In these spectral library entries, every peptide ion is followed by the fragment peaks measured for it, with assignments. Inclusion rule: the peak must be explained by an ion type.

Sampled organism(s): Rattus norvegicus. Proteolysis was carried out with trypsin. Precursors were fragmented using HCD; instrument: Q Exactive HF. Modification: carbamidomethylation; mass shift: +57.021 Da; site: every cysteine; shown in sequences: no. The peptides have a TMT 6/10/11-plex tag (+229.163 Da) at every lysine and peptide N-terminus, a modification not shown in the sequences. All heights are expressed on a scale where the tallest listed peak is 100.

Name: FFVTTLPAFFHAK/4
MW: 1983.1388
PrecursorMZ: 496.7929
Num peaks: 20
110.072 15 immonium H
120.081 40 immonium F
230.171 100 whole tag
292.690 18 y3++
316.166 18 internal PAF
349.538 8 y7+++
366.227 7 y4++
376.276 42 y1
377.237 17 b1
439.757 7 y5++
447.314 48 y2
475.279 11 y6++
523.804 47 y7++
524.307 69 b2
584.373 31 y3
623.377 21 b3
706.416 14 b4-H2O
724.423 11 b4
731.441 11 y4
807.465 17 b5-H2O
Match probability: 0.99

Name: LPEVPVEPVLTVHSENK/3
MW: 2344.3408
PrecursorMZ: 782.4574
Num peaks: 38
110.072 41 immonium H
169.134 24 internal VP-CO
197.129 31 internal VP
227.103 14 internal PE
230.171 56 whole tag
310.212 11 internal PVL
315.260 25 a1
326.171 50 internal PEV
343.255 74 b1
376.276 26 y1
411.261 9 internal PVLT
413.226 9 y5-H2O++
422.231 46 y5++
423.227 8 internal PEVP
471.767 7 y6++
490.319 22 y2
522.289 19 y7++
569.351 21 b3
578.830 12 y8++
619.365 30 y3
640.425 8 a4
651.336 8 internal PEVPVE
668.420 99 b4
676.894 22 y10++
706.396 95 y4
776.779 17 precursor-NH3+++
839.473 21 y13++
843.453 100 y5
864.537 25 b6
942.524 21 y6
993.584 87 b7
1002.052 13 y16++
1043.571 28 y7
1156.651 12 y8
1189.709 17 b9
1352.780 17 y10
1403.836 7 b11
1502.901 9 b12
Match probability: 0.99